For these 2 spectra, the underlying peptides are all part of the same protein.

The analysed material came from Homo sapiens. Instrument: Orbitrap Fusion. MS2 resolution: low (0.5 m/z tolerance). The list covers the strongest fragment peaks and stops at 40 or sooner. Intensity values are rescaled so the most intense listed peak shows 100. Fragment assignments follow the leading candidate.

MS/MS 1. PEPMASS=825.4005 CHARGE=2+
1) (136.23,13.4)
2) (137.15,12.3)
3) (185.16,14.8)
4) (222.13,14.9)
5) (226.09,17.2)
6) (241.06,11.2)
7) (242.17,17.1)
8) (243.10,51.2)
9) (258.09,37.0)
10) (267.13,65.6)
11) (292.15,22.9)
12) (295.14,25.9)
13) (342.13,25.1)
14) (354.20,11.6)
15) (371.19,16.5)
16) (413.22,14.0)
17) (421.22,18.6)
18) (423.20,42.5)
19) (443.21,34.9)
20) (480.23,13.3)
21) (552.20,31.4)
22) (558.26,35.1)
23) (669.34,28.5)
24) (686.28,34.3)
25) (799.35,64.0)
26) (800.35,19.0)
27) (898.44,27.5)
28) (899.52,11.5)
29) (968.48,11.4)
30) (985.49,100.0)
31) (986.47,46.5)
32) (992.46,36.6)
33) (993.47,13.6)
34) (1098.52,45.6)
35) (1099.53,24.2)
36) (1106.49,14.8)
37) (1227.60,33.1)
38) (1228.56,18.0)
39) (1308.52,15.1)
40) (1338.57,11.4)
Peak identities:
242.17: y2+ +SK(+8)
443.21: y4+ +NS
558.26: y5+ +D
686.28: y6+ +Q
799.35: y7+ +L
898.44: y8+ +V
985.49: y9+ +S
1098.52: y10+ +I
1227.60: y11+ +E
295.14: b2+ +MY
423.20: b3+ +Q
552.20: b4+ +E
968.48: y9-NH3+
1338.57: y12-NH3+
267.13: a2+
669.34: y6-NH3+ or y12-H2O++
136.23: Y immonium
800.35: y7+ iso1
899.52: y8+ iso1
986.47: y9+ iso1
1099.53: y10+ iso1
1228.56: y11+ iso1
Peptide matches: {"MYQEISVLQDNSSK(+8)": "almost certain, 99%"}

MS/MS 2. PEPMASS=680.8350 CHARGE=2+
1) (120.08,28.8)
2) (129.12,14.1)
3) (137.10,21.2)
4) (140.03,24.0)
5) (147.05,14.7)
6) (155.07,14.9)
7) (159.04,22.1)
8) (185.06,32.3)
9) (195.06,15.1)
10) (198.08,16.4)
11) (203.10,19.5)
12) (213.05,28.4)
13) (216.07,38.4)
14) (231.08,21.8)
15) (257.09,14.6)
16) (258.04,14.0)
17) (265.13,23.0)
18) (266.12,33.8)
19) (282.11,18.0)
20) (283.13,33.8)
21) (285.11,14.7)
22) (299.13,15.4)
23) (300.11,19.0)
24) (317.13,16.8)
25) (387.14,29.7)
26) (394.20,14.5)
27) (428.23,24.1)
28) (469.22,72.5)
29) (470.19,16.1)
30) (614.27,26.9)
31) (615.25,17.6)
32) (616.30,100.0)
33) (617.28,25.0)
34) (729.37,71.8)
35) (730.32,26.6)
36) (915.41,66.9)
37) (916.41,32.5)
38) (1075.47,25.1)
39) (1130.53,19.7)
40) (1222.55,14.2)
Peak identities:
155.07: y1+ +K(+8)
283.13: y2+ +Q
469.22: y4+ +GE
616.30: y5+ +F
729.37: y6+ +L
915.41: y7+ +W
1130.53: y9+ +SQ
231.08: b2+ +ET
137.10: y1-H2O+
265.13: y2-H2O+
266.12: y2-NH3+
394.20: y3-H2O+
213.05: b2-H2O+
300.11: b3-H2O+
428.23: b4-H2O+
614.27: b5-H2O+
203.10: a2+
120.08: F immonium
159.04: W immonium
470.19: y4+ iso1
617.28: y5+ iso1
730.32: y6+ iso1
916.41: y7+ iso1
Peptide matches: {"ETSQWLFGEQK(+8)": "almost certain, 99%"}

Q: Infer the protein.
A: Hemogen (HEMGN, Q9BXL5).

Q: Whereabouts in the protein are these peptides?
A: ETSQWLFGEQK (51-61), MYQEISVLQDNSSK (176-189).

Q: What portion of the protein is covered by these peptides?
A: Covered residues: 25/484 (5%).